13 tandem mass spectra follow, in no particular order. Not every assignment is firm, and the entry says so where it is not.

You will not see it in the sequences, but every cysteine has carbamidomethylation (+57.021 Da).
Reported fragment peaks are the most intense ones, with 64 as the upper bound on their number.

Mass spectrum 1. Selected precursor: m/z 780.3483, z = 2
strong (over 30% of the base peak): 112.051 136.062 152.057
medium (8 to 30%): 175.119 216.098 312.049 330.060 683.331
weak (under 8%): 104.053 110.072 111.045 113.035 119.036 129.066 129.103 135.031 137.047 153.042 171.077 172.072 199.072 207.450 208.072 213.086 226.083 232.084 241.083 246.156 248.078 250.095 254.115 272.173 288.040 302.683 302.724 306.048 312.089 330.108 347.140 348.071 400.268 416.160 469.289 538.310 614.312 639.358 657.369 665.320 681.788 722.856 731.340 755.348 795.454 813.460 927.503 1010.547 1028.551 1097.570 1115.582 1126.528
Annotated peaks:
* 175.119 = y1
* 400.268 = y3
* 755.348 = y6
* 1126.528 = y10
* 216.098 = b2
* 347.140 = b3
* 469.289 = y4-98
* 657.369 = y6-98
* 813.460 = y8-98
* 927.503 = y9-98
* 1028.551 = y10-98
* 1115.582 = y11-98
* 199.072 = b2-17
* 330.108 = b3-17
* 416.160 = b4-18
* 104.053 = imm. M
Peptide: TNMSTNGVTSS(+79.97)PKR
How sure: 0.90
PTMs: phosphorylation on S11; From protein: Lysine decarboxylase-like protein (NCU06711, Q1K6Y0); Residues: 2-15; Species: Neurospora crassa; Stretches of unproven order: T1-N2, T5-V8, T9-S11, P12-K13

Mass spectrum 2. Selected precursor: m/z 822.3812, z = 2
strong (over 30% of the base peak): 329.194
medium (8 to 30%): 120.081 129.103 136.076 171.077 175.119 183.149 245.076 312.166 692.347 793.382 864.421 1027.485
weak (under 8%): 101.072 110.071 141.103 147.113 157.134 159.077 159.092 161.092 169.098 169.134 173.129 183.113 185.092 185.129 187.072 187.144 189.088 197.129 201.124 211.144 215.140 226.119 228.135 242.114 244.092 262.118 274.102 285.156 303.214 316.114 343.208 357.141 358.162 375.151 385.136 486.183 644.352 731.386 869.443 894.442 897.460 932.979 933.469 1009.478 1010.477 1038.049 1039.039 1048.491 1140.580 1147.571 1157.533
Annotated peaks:
* 175.119 = y1
* 329.194 = y3
* 793.382 = y7
* 864.421 = y8
* 1027.485 = y9
* 1140.580 = y10
* 189.088 = b2
* 375.151 = b4
* 312.166 = y3-17
* 1009.478 = y9-18
* 171.077 = b2-18
* 242.114 = b3-18
* 357.141 = b4-18
* 486.183 = b5-18
* 161.092 = a2
* 159.077 = int(SA)
* 187.072 = int(AD)
* 245.076 = int(DE)
* 274.102 = int(SAD)
* 316.114 = int(ADE)
* 358.162 = int(DEL)
* 120.081 = imm. F
* 136.076 = imm. Y
* 1010.477 = y9-18 isotope
Peptide: TSADELYATFTDPGR
How sure: 0.99
PTMs: none; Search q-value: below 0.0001; From protein: Aha1 domain-containing protein (NCU04087, Q7RWM2); Residues: 202-216; Species: Neurospora crassa; Stretches of unproven order: T1-S2, A3-D4, T9-D12, P13-G14

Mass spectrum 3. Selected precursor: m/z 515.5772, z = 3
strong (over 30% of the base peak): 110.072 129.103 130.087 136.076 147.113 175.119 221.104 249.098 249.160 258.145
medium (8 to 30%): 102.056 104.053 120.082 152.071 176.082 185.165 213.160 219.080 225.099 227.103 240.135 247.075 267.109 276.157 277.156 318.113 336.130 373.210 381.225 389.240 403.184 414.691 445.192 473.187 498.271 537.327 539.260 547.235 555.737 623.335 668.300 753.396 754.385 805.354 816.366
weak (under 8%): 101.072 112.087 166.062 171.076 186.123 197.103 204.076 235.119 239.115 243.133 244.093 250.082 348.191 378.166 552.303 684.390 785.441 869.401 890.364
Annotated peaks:
* 147.113 = y1
* 276.157 = y2
* 389.240 = y3
* 552.303 = y4
* 623.335 = y5
* 754.385 = y6
* 869.401 = y7
* 267.109 = b2
* 129.103 = y1-18
* 130.087 = y1-17
* 258.145 = y2-18
* 249.098 = b2-18
* 336.130 = b3-18
* 473.187 = b4-18
* 102.056 = a1
* 239.115 = a2
* 186.123 = int(GK)
* 197.103 = int(HS-28)
* 219.080 = int(DM-28)
* 225.099 = int(HS)
* 243.133 = int(IE)
* 247.075 = int(DM)
* 249.160 = int(YI-28)
* 277.156 = int(YI)
* 318.113 = int(DMA)
* 348.191 = int(AYI)
* 104.053 = imm. M
* 110.072 = imm. H
* 136.076 = imm. Y
Peptide: EHSHGKDMAYIEK
How sure: 0.99
PTMs: none; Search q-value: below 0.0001; From protein: homocitrate synthase (lys-5, V5IKX8); Residues: 139-151; Species: Neurospora crassa; Stretches of unproven order: E1-H2, S3-K6

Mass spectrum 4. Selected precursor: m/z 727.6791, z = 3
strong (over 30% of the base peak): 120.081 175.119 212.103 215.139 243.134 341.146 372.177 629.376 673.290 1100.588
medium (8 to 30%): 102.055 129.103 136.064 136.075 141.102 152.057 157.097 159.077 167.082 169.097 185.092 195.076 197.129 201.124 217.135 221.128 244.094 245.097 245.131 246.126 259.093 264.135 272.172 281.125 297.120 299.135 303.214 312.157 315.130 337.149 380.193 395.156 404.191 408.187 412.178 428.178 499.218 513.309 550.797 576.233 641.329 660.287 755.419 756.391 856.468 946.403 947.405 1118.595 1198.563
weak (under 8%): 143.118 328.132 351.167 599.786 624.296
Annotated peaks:
* 175.119 = y1
* 303.214 = y2
* 629.376 = y5
* 1198.563 = y10
* 599.786 = y10^2+
* 243.134 = b2
* 372.177 = b3
* 755.419 = y7-98
* 856.468 = y8-98
* 1100.588 = y10-98
* 550.797 = y10-98^2+
* 756.391 = y14-98^2+
* 215.139 = a2
* 141.102 = int(AP-28)
* 157.097 = int(SP-28)
* 159.077 = int(TG)
* 167.082 = int(SP-18)
* 169.097 = int(AP)
* 185.092 = int(SP)
* 201.124 = int(IS)
* 212.103 = int(PN)
* 217.135 = int(PF-28)
* 244.094 = int(NE)
* 245.131 = int(PF)
* 259.093 = int(EE)
* 281.125 = int(SPN-18)
* 297.120 = int(NEA-18)
* 299.135 = int(SPN)
* 315.130 = int(NEA)
* 341.146 = int(PNE)
* 428.178 = int(SPNE)
* 102.055 = imm. E
* 120.081 = imm. F
Peptide: LEEISPNEAPFTGS(+79.97)PTQKR
How sure: 0.98
PTMs: phosphorylation on S14; From protein: Myosin type-2 heavy chain 2 (myo2, Q7SF97); Residues: 1653-1671; Species: Neurospora crassa; Stretches of unproven order: L1-E2, I4-A9, P10-S14, P15-Q17

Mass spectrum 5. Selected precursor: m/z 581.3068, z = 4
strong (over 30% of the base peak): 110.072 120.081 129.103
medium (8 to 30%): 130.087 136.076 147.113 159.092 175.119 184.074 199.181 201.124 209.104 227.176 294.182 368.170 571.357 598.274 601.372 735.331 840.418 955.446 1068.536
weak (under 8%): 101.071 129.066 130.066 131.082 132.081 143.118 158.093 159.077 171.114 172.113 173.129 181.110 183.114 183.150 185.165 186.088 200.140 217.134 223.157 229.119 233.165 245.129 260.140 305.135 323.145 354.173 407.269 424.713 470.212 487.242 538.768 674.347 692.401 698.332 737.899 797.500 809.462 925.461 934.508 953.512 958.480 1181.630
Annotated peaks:
* 147.113 = y1
* 294.182 = y2
* 407.269 = y3
* 737.899 = y13^2+
* 209.104 = b2
* 323.145 = b3
* 470.212 = b4
* 598.274 = b5
* 735.331 = b6
* 368.170 = b6^2+
* 424.713 = b7^2+
* 538.768 = b9^2+
* 958.480 = b17^2+
* 129.103 = y1-18
* 130.087 = y1-17
* 305.135 = b3-18
* 181.110 = a2
* 131.082 = int(AS-28)
* 158.093 = int(AN-28)
* 159.077 = int(AS)
* 186.088 = int(AN)
* 199.181 = int(IL-28)
* 201.124 = int(LD-28)
* 227.176 = int(IL)
* 229.119 = int(LD)
* 101.071 = imm. Q
* 110.072 = imm. H
* 120.081 = imm. F
Peptide: HANFQHILDAASRLPEDLFK
How sure: 0.99
PTMs: none; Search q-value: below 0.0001; From protein: ATP-dependent RNA helicase cyt-19, mitochondrial (cyt-19, Q1K8F7); Residues: 497-516; Species: Neurospora crassa; Stretches of unproven order: H1-A2, L8-D9, A10-D17

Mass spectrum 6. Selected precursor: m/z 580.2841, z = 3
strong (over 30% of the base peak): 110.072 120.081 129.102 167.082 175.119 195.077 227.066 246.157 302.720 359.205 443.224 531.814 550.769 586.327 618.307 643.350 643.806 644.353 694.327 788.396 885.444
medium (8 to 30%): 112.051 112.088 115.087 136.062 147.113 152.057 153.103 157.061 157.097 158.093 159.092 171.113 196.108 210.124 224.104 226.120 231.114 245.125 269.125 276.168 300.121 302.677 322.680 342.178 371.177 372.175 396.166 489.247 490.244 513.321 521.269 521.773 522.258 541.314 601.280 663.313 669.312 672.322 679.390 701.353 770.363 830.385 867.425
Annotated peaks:
* 175.119 = y1
* 359.205 = y3
* 586.327 = y5
* 701.353 = y6
* 788.396 = y7
* 885.444 = y8
* 443.224 = y8^2+
* 157.097 = b2
* 158.093 = y1-17
* 245.125 = y2-17
* 342.178 = y3-17
* 867.425 = y8-18
* 643.350 = b7-98
* 129.102 = a2
* 300.121 = int(PSD)
* 112.088 = imm. R-17
Peptide: GVKS(+79.97)TTSIPSDNLPSR
How sure: 0.35
Could also be: GVKSTTS(+79.97)IPSDNLPSR (0.25); GVKSTT(+79.97)SIPSDNLPSR (0.20); GVKST(+79.97)TSIPSDNLPSR (0.20)
The peaks do not settle the modification site.
From protein: CBM21 domain-containing protein (NCU08779, U9W3Q8); Residues: 528-543; Species: Neurospora crassa

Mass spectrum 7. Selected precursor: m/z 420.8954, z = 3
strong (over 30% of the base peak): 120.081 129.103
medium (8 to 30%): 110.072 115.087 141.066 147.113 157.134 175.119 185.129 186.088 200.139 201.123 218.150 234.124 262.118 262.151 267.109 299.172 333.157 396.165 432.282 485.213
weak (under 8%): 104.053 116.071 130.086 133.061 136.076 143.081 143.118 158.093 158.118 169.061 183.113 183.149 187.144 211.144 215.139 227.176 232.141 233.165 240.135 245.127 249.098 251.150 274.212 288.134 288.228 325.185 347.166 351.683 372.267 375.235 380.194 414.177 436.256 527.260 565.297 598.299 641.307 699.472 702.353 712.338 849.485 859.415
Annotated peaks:
* 218.150 = y2
* 436.256 = y4
* 565.297 = y5
* 702.353 = y6
* 351.683 = y6^2+
* 185.129 = b2
* 299.172 = b3
* 200.139 = y2-18
* 201.123 = y2-17
* 157.134 = a2
* 333.157 = int(ANF)
* 380.194 = int(IHE)
* 396.165 = int(HEF-18)
* 414.177 = int(HEF)
* 485.213 = int(HEFA)
* 527.260 = int(FIHE)
* 110.072 = imm. H
* 120.081 = imm. F
Peptide: LANFIHEFAKA
How sure: 0.99
PTMs: none; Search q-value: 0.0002; From protein: phosphoserine transaminase (ser-7, Q7RWH9); Residues: 419-429; Species: Neurospora crassa; Stretches of unproven order: L1-A2, F4-I5, F8-A9, K10-A11

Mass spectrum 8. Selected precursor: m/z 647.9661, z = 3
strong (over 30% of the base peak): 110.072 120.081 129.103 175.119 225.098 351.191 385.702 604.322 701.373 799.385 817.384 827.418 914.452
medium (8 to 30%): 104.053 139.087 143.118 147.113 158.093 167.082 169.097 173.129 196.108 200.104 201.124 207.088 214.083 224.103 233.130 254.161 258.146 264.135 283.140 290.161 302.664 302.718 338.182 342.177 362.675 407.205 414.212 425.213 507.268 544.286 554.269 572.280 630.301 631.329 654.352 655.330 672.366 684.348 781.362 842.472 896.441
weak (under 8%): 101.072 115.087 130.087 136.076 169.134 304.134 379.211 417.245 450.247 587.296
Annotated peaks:
* 175.119 = y1
* 379.211 = y3
* 450.247 = y4
* 507.268 = y5
* 604.322 = y6
* 302.664 = y6^2+
* 701.373 = y7
* 351.191 = y7^2+
* 225.098 = b2
* 338.182 = b3
* 425.213 = b4
* 572.280 = b5
* 817.384 = b8
* 158.093 = y1-17
* 587.296 = y6-17
* 684.348 = y7-17
* 385.702 = y8-98^2+
* 827.418 = y9-98
* 414.212 = y9-98^2+
* 914.452 = y10-98
* 207.088 = b2-18
* 407.205 = b4-18
* 554.269 = b5-18
* 544.286 = a5
* 173.129 = int(SI-28)
* 201.124 = int(SI)
* 258.146 = int(SGL)
* 283.140 = int(PGAG)
* 110.072 = imm. H
* 120.081 = imm. F
Peptide: HSISFTSGLSGS(+79.97)PPGAGFR
How sure: 0.98
PTMs: phosphorylation on S12; From protein: Uncharacterized protein (NCU02526, Q7SHT7); Residues: 154-172; Species: Neurospora crassa; Stretches of unproven order: H1-S2, T6-G8, L9-S12, G17-F18

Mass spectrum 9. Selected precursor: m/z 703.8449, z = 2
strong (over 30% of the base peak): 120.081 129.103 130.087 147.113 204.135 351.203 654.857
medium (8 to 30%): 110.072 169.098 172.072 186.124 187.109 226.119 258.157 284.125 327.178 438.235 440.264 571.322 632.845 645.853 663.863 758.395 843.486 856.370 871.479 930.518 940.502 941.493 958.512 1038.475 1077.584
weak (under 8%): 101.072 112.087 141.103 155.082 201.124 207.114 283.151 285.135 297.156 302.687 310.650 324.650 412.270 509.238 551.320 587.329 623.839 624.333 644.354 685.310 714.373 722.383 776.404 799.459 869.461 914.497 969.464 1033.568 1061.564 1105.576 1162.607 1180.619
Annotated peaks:
* 147.113 = y1
* 204.135 = y2
* 351.203 = y3
* 438.235 = y4
* 551.320 = y5
* 722.383 = y7
* 869.461 = y8
* 258.157 = b2
* 685.310 = b5
* 856.370 = b7
* 969.464 = b8
* 129.103 = y1-18
* 130.087 = y1-17
* 186.124 = y2-18
* 187.109 = y2-17
* 327.178 = b3-98
* 440.264 = b4-98
* 587.329 = b5-98
* 644.354 = b6-98
* 758.395 = b7-98
* 871.479 = b8-98
* 958.512 = b9-98
* 1038.475 = b9-18
* 1105.576 = b10-98
* 1162.607 = b11-98
* 654.857 = precursor-98^2+
* 172.072 = int(GN)
* 201.124 = int(LS)
* 112.087 = imm. R-17
* 120.081 = imm. F
Peptide: RTS(+79.97)LFGNLSFGK
How sure: 0.95
PTMs: phosphorylation on S3; From protein: PH domain-containing protein (NCU00935, Q7SFB2); Residues: 380-391; Species: Neurospora crassa; Stretches of unproven order: R1-T2, S3-L4, G6-N7

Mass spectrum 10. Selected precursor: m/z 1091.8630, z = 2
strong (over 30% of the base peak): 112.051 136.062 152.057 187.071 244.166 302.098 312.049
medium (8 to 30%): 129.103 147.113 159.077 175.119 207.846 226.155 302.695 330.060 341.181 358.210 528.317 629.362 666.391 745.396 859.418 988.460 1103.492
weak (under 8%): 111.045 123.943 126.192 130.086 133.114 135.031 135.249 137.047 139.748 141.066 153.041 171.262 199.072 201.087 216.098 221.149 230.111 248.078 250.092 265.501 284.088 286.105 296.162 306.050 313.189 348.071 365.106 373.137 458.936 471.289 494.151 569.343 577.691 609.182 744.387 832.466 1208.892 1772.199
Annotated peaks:
* 147.113 = y1
* 244.166 = y2
* 358.210 = y3
* 471.289 = y4
* 528.317 = y5
* 629.362 = y6
* 744.387 = y7
* 859.418 = y8
* 988.460 = y9
* 1103.492 = y10
* 187.071 = b2
* 302.098 = b3
* 373.137 = b4
* 129.103 = y1-18
* 130.086 = y1-17
* 226.155 = y2-18
* 341.181 = y3-17
* 284.088 = b3-18
* 159.077 = a2
Peptide: DADAES(+79.97)DS(+79.97)EDEDDTGLNPK
How sure: 0.99
PTMs: phosphorylation on S6 and phosphorylation on S8; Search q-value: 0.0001; From protein: RCC1-like domain-containing protein (NCU05513, Q7S6S6); Residues: 277-295; Species: Neurospora crassa; Stretches of unproven order: D1-A2, E5-E9

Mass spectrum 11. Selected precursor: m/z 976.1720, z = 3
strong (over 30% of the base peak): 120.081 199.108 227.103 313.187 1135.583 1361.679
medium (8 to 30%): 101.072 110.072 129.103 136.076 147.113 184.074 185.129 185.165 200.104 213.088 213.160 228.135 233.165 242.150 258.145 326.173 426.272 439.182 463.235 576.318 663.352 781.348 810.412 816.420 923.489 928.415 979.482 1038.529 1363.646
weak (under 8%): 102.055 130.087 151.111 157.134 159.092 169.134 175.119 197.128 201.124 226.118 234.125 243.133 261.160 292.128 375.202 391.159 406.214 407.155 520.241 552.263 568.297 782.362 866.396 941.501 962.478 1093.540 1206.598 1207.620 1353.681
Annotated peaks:
* 147.113 = y1
* 406.214 = y3
* 463.235 = y4
* 576.318 = y5
* 663.352 = y6
* 810.412 = y7
* 923.489 = y8
* 1038.529 = y9
* 1135.583 = y10
* 568.297 = y10^2+
* 1361.679 = y12
* 185.129 = b2
* 313.187 = b3
* 426.272 = b4
* 816.420 = b7
* 979.482 = b8
* 1206.598 = b10
* 1353.681 = b11
* 129.103 = y1-18
* 130.087 = y1-17
* 258.145 = y2-17
* 962.478 = b8-17
* 157.134 = a2
* 169.134 = int(VP-28)
* 185.165 = int(IV-28)
* 197.128 = int(VP)
* 199.108 = int(PE-28)
* 200.104 = int(AQ)
* 201.124 = int(SL)
* 213.088 = int(PD)
* 213.160 = int(IV)
* 227.103 = int(PE)
* 228.135 = int(LN)
* 233.165 = int(IF-28)
* 242.150 = int(QI)
* 261.160 = int(IF)
* 292.128 = int(QY)
* 326.173 = int(VPE)
* 375.202 = int(LNF)
* 391.159 = int(FDQ)
* 407.155 = int(DQY)
* 439.182 = int(PEPD)
* 520.241 = int(DQYL)
* 552.263 = int(PEPDL)
* 101.072 = imm. Q
* 102.055 = imm. E
* 120.081 = imm. F
* 136.076 = imm. Y
Peptide: IAQIFDQYLNFIVPEPDLFSLGMQK
How sure: 0.99
PTMs: none; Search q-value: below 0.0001; From protein: SNARE docking complex subunit (NCU04252, Q1K7I9); Residues: 152-176; Species: Neurospora crassa; Stretches of unproven order: I1-A2, F5-Q7, L9-N10, I12-V13, P14-E15, M23-Q24

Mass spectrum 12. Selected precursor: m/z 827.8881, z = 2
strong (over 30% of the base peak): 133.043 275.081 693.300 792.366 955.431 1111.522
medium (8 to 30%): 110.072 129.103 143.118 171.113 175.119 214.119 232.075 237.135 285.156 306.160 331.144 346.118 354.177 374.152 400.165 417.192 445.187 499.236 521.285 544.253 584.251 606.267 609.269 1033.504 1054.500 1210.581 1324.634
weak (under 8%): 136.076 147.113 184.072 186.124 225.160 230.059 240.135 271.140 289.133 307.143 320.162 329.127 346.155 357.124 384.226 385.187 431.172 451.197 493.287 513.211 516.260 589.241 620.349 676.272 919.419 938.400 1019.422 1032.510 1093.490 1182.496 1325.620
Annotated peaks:
* 175.119 = y1
* 306.160 = y2
* 606.267 = y5
* 693.300 = y6
* 792.366 = y7
* 955.431 = y8
* 1054.500 = y9
* 1111.522 = y10
* 1210.581 = y11
* 1324.634 = y12
* 171.113 = b2
* 331.144 = b3
* 445.187 = b4
* 544.253 = b5
* 289.133 = y2-17
* 417.192 = y3-18
* 589.241 = y5-17
* 676.272 = y6-17
* 938.400 = y8-17
* 584.251 = b6-17
* 143.118 = a2
* 516.260 = a5
* 186.124 = int(NV-28)
* 214.119 = int(NV)
* 232.075 = int(AC)
* 271.140 = int(NVG)
* 275.081 = int(CN)
* 320.162 = int(GVY)
* 346.118 = int(ACN)
* 374.152 = int(CNV)
* 431.172 = int(CNVG)
* 133.043 = imm. C(cam)
* 136.076 = imm. Y
Peptide: VACNVGVYVSGNEMR
How sure: 0.99
PTMs: only the fixed ones; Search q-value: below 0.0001; From protein: Large ribosomal subunit protein uL16m (mrpl16, F5HIJ5); Residues: 135-149; Species: Neurospora crassa; Stretches of unproven order: V1-A2, G11-E13

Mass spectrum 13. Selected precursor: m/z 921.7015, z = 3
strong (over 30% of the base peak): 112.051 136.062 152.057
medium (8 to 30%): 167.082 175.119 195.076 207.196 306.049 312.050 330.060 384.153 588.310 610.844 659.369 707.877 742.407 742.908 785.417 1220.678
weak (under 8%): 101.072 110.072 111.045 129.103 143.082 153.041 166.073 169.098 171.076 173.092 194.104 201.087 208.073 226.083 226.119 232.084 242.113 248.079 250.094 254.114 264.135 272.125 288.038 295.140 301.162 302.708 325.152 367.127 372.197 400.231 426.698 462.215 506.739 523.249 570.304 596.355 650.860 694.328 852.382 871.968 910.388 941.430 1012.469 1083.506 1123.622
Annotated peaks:
* 175.119 = y1
* 588.310 = y6
* 941.430 = b9
* 1012.469 = b10
* 506.739 = b10^2+
* 1083.506 = b11
* 301.162 = y3-18
* 372.197 = y4-18
* 570.304 = y6-18
* 852.382 = b8-18
* 426.698 = b8-18^2+
* 462.215 = b9-18^2+
* 101.072 = imm. Q
* 110.072 = imm. H
Peptide: HTSISEQSAAAAQDSGS(+79.97)DNGT(+79.97)PTAGSR
How sure: 0.20
Could also be: HTSISEQSAAAAQDS(+79.97)GSDNGT(+79.97)PTAGSR (0.15); HTSISEQSAAAAQDSGSDNGT(+79.97)PTAGS(+79.97)R (0.05)
The peaks do not settle the modification site.

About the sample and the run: The sample is from Neurospora crassa. Digestion of the proteins employed trypsin. Instrument: Q Exactive.